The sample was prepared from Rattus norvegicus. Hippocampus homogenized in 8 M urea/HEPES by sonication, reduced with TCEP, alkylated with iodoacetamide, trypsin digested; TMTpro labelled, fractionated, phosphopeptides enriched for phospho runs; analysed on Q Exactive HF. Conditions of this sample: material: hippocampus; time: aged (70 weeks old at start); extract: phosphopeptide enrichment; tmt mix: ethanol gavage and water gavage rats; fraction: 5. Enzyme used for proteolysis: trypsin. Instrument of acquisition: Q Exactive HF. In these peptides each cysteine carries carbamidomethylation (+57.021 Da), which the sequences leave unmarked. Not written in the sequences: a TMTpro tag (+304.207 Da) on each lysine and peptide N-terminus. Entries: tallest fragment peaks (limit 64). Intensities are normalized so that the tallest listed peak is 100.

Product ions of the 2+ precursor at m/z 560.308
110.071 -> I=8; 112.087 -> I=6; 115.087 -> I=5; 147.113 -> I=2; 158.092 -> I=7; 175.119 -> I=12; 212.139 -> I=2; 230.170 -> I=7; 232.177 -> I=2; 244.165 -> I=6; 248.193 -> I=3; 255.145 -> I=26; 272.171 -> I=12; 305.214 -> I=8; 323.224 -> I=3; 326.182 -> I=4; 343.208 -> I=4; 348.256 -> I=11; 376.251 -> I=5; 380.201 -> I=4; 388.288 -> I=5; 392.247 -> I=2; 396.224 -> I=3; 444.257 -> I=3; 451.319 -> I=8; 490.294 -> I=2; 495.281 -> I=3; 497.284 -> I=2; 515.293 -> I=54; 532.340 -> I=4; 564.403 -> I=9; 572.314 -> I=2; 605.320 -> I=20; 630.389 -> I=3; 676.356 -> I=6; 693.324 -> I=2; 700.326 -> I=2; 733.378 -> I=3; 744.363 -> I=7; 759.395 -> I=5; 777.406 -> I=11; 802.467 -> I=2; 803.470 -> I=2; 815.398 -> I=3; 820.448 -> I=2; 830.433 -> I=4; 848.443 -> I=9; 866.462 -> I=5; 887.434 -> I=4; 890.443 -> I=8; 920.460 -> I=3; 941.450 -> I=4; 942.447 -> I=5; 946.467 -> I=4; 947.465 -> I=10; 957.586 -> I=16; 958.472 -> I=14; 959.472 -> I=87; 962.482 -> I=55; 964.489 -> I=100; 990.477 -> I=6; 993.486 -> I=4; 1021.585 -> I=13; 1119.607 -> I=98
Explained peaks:
y1 +R: 175.119
y2 +P: 272.171
y3 +A: 343.208
y4 +T: 444.257
y5 +A: 515.293
y8 +GGD: 744.363
b1 +A: 376.251
b3 +GG: 490.294
b4 +D: 605.320
b5 +A: 676.356
b6 +T: 777.406
b7 +A: 848.443
y1-NH3: 158.092
y2-NH3: 255.145
y3-NH3: 326.182
y5-H2O: 497.284
b6-H2O: 759.395
b7-H2O: 830.433
a1: 348.256
a7: 820.448
precursor: 1119.607
imm(R-NH3): 112.087
cleaved tag: 305.214
Call: AGGDATAPR, 0.99
Mods: only the fixed ones; Chemical formula: C40[13C]7H79N13[15N]2O16; Share of listed intensity explained: 42%; Bonds covered: 7 of 8; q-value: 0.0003; Stretches of unproven order: none